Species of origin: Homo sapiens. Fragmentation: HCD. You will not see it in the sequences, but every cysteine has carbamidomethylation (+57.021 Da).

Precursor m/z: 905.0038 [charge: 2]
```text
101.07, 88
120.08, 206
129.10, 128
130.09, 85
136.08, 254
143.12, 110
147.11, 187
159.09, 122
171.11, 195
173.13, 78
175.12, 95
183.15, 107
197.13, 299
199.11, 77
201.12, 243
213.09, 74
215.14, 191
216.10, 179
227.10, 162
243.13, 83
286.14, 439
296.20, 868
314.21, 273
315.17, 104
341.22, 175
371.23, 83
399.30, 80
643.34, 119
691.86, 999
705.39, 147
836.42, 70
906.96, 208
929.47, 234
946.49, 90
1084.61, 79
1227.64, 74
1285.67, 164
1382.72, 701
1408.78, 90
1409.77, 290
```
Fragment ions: 691.86 is y13++, 296.20 is b3-H2O+, 1382.72 is y13+, 286.14 is internal-LGN[+0.9840], 197.13 is b2-H2O+, 314.21 is b3+, 201.12 is internal-TV, 171.11 is internal-LG, 215.14 is b2+, 147.11 is y1+, 1285.67 is y12+, 227.10 is internal-PE, 129.10 is y1-H2O+, 643.34 is y12++, 143.12 is internal-LG-CO, 315.17 is y3-NH3+, 946.49 is y9+, 101.07 is imm. Q, 130.09 is y1-NH3+, 243.13 is internal-EL, 173.13 is internal-TV-CO, 199.11 is internal-PE-CO
ID: LTVLPPELGN[+0.9840]LDLTGQK
Reliability: tentative
Not ruled out: LTVLPPELGNLDLTGQ[+0.9840]K [tentative]
Localization is not certain.
From protein: Ras suppressor protein 1 (RSU1, Q15404)
Residues: 192-208